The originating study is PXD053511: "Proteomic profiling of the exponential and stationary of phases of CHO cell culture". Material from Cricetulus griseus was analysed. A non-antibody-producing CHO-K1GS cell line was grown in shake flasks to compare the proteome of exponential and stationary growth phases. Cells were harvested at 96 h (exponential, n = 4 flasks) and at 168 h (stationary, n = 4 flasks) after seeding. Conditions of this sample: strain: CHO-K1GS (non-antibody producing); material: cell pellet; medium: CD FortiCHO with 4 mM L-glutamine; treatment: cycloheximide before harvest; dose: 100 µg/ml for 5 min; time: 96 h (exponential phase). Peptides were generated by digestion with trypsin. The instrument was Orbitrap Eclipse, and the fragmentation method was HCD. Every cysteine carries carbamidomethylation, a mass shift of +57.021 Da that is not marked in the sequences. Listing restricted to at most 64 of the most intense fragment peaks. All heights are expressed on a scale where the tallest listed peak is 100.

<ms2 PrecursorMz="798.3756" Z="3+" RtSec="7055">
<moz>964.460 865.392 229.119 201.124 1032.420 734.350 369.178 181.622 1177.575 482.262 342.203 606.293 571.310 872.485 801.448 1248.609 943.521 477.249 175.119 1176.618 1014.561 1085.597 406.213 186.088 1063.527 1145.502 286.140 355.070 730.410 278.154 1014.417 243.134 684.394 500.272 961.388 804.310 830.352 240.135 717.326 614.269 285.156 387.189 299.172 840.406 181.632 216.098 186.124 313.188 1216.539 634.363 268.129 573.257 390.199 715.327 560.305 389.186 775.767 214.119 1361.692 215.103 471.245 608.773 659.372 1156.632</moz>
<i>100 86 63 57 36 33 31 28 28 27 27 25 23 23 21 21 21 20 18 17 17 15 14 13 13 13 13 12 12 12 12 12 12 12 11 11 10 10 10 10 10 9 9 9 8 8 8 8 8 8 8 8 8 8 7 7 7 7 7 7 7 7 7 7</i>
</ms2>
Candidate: DLLEEDDMALANVVMQEAQMK
How sure: 99%
Also possible: none found
Mods: none
Chemical formula: C99H165N25O37S3
Monoisotopic mass: 2392.0960 Da
Error: +3.7 ppm
Intensity explained: 60%
Stretches of unproven order: D1-L2, E5-M8, M20-K21
Fragment annotation: 186.088 is internal-AN, 186.124 is internal-NV-CO, 201.124 is a2, 214.119 is internal-NV, 229.119 is b2, 243.134 is internal-LE, 278.154 is y2, 285.156 is internal-ANV, 299.172 is internal-LAN, 313.188 is internal-NVV, 342.203 is b3, 389.186 is y3-NH3, 406.213 is y3, 471.245 is b4, 477.249 is y4, 606.293 is y5, 717.326 is y6-NH3, 734.350 is y6, 865.392 is y7, 961.388 is b8, 964.460 is y8, 1014.417 is b9-H2O, 1032.420 is b9, 1063.527 is y9, 1145.502 is b10, 1177.575 is y10, 1216.539 is b11, 1248.609 is y11, 1361.692 is y12